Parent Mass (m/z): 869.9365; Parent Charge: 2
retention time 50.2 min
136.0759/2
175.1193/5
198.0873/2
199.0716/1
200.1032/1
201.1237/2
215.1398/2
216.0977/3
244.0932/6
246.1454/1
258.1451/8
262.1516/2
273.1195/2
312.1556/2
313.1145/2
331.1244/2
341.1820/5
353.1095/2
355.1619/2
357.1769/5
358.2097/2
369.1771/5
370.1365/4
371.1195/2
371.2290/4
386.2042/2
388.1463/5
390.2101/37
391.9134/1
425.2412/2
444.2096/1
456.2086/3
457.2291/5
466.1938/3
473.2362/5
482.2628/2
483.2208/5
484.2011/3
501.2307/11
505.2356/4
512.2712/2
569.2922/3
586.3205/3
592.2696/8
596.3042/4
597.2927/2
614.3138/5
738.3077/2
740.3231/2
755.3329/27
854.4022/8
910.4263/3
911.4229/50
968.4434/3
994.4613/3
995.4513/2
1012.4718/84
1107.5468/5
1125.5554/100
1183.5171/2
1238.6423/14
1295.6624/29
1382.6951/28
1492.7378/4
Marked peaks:
  175.1193 y1
  262.1516 y2
  390.2101 y4
  505.2356 y5
  592.2696 y6
  755.3329 y7
  854.4022 y8
  911.4229 y9
  1012.4718 y10
  1125.5554 y11
  1238.6423 y12
  1295.6624 y13
  1382.6951 y14
  357.1769 b3
  444.2096 b4
  501.2307 b5
  614.3138 b6
  738.3077 y7-NH3
  994.4613 y10-H2O
  995.4513 y10-NH3
  1107.5468 y11-H2O
  1492.7378 y15-H2O
  483.2208 b5-H2O
  484.2011 b5-NH3
  596.3042 b6-H2O
  597.2927 b6-NH3
  201.1237 a2
  473.2362 a5
  586.3205 a6
  198.0873 internal-QS-H2O
  215.1398 internal-IT
  216.0977 internal-QS
  244.0932 internal-DQ
  258.1451 internal-SGI
  273.1195 internal-QSG
  313.1145 internal-DQS-H2O
  331.1244 internal-DQS
  371.2290 internal-SGII
  386.2042 internal-QSGI
  388.1463 internal-DQSG
  136.0759 imm. Y
Sequence: IDQSGIITGVYSN(+0.98)GASR, very strong, 99%
Modifications: deamidation on N13
Theoretical neutral mass: 1737.8533 Da
Precursor error: +2.9 ppm
Bond coverage: 13 of 16
Protein match: Flagellar hook protein FlgE (flgE, Q56326)
Protein positions: 353-369
Neutral mass: 1737.858 Da
Order not shown by the fragments: I1-Q3, G14-A15

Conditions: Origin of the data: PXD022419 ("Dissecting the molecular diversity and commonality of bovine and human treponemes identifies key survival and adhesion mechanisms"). Recorded for this sample: organism: Treponema phagedenis; material: cell pellet. For digestion, trypsin was used. Mass spectrometer used: Q Exactive.